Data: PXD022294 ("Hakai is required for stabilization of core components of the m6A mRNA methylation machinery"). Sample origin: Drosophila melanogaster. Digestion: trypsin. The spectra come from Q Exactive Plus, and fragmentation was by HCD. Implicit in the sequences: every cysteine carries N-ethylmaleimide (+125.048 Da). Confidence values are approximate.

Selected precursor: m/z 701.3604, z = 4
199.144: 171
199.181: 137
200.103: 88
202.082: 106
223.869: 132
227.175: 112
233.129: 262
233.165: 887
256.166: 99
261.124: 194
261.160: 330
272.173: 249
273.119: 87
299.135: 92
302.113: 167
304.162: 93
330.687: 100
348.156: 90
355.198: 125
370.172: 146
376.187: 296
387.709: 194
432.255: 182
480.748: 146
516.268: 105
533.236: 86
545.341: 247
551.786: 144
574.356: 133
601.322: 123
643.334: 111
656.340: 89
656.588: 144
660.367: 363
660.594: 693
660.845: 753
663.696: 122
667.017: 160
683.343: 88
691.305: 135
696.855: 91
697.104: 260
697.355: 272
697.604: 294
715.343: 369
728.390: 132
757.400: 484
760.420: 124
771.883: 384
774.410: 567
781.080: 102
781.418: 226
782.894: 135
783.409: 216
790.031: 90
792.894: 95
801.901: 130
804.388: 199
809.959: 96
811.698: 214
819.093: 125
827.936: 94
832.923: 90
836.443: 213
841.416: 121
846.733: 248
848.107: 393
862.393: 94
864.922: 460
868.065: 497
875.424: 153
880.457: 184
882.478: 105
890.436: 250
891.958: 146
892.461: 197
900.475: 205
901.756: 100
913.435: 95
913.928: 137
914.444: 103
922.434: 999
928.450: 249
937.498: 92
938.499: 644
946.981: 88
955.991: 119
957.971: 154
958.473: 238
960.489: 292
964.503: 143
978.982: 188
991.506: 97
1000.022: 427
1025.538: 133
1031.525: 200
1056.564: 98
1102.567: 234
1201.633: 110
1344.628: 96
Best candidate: YPSNASAIAQQQDKVVAAWNDLKER
Confidence in the match: 0.99
Chemical formula: C122H192N36O40
Monoisotopic mass: 2801.4097 Da
Share of listed intensity explained: 51%
Backbone bonds with an ion: 20 of 24
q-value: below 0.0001
From protein: Karst, isoform E (kst, A8JNJ6)
Location: 2045-2069
Stretches of unproven order: Q12-V15, E24-R25
Fragment annotation: {"y2": 304.16, "y3": 432.26, "y4": 545.34, "y5": 660.37, "y5++": 330.69, "y6": 774.41, "y6++": 387.71, "y7": 960.49, "y7++": 480.75, "y8": 1031.53, "y8++": 516.27, "y9": 1102.57, "y9++": 551.79, "y10": 1201.63, "y10++": 601.32, "y14++": 836.44, "y15++": 900.48, "y16++": 964.50, "y16+++": 643.33, "y17++": 1000.02, "y17+++": 667.02, "y18++": 1056.56, "y19+++": 728.39, "y20+++": 757.40, "y21+++": 781.08, "y22+++": 819.09, "y23+++": 848.11, "y24+++": 880.46, "y24++++": 660.59, "b2": 261.12, "b3": 348.16, "b5": 533.24, "b7": 691.31, "b8": 804.39, "b9": 875.42, "y14-NH3++": 827.94, "y15-NH3++": 891.96, "y16-NH3++": 955.99, "y17-NH3++": 991.51, "a2": 233.13, "precursor-H2O++++": 696.86, "precursor-NH3++++": 697.10, "int(AIA)": 256.17, "int(SNA)": 273.12, "int(PSN)": 299.14, "int(PSNA)": 370.17, "y24++++ iso1": 660.85, "precursor-NH3++++ iso1": 697.36, "precursor-NH3++++ iso2": 697.60, "y21+++ iso1": 781.42, "y15-NH3++ iso1": 892.46}
Likely interfering peptide: FLDWIM(ox)EQHQADTLNVK, charge 3, m/z 702.01; its peaks: b2 261.16, b3 376.19, y5 574.36, y7 760.42, y9 1025.54